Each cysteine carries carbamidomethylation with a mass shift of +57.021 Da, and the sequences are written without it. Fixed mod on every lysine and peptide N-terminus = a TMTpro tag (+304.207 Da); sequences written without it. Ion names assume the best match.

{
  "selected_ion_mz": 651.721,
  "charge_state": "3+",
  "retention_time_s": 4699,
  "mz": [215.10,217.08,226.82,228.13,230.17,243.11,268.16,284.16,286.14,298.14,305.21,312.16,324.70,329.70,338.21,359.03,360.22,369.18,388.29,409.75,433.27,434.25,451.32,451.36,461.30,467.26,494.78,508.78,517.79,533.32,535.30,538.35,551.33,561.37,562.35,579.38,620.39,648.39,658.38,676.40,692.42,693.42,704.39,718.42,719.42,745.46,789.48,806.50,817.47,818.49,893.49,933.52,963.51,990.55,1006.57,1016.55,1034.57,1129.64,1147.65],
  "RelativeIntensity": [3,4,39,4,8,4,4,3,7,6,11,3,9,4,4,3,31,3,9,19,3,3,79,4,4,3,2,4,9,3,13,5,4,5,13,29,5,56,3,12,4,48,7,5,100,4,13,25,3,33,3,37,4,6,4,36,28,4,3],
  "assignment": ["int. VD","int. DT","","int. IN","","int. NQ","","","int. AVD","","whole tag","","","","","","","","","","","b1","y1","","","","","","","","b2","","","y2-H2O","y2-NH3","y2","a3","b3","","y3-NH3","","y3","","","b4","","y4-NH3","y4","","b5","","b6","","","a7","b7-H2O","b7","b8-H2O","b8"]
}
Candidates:
* T[+27.9949]TIAVDTIINQK (leaning, 80%)
* TT[+27.9949]IAVDTIINQK (doubtful, 5%)
Protein match: ATP synthase subunit alpha (atpA, Q6MGM5)
Position in protein: 178-189
Neutral mass: 1952.141 Da

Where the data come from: The digesting enzyme was trypsin. Mass spectrometer used: Orbitrap Fusion Lumos.